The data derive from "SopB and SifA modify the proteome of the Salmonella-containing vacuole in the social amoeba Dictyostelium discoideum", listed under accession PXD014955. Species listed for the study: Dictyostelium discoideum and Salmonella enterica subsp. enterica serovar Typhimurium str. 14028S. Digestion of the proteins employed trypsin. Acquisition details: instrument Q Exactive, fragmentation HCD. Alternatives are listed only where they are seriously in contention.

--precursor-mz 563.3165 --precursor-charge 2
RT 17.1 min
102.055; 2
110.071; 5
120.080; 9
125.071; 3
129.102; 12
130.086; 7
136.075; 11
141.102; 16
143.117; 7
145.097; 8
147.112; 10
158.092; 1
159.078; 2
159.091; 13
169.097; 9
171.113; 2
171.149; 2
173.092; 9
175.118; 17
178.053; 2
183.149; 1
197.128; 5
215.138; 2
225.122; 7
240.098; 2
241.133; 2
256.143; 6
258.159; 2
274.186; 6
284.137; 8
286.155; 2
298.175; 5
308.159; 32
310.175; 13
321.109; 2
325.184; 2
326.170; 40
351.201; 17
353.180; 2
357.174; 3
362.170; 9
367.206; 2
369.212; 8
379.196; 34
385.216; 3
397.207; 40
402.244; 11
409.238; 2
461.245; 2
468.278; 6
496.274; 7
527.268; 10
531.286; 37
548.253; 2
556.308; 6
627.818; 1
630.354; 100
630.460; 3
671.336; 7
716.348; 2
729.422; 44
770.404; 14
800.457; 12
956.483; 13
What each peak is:
* 175.118 = y1 +R
* 274.186 = y2 +V
* 402.244 = y3 +Q
* 531.286 = y4 +E
* 630.354 = y5 +V
* 729.422 = y6 +V
* 800.457 = y7 +A
* 225.122 = b2 +(pyro)-QL
* 326.170 = b3 +T
* 397.207 = b4 +A
* 496.274 = b5 +V
* 158.092 = y1-NH3
* 385.216 = y3-NH3
* 308.159 = b3-H2O
* 379.196 = b4-H2O
* 197.128 = a2
* 298.175 = a3
* 369.212 = a4
* 468.278 = a5
* 143.117 = int AV-CO
* 145.097 = int TA-CO
* 171.113 = int AV
* 173.092 = int TA
* 215.138 = int LT
* 357.174 = int VEQ
* 102.055 = immonium E
Best hit: (pyro)-QLTAVVEQVR 0.99
Molecular formula: C49H84N14O16
Calculated mass: 1124.6190 Da
Precursor mass error: -0.5 ppm
Explained intensity: 66%
Bonds covered: 8 of 9
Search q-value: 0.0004
Source protein: RING finger protein 17 (snd1, Q54WH0)
Protein positions: 191-200
Precursor neutral mass: 1124.618 Da
Order not shown by the fragments: Q1-L2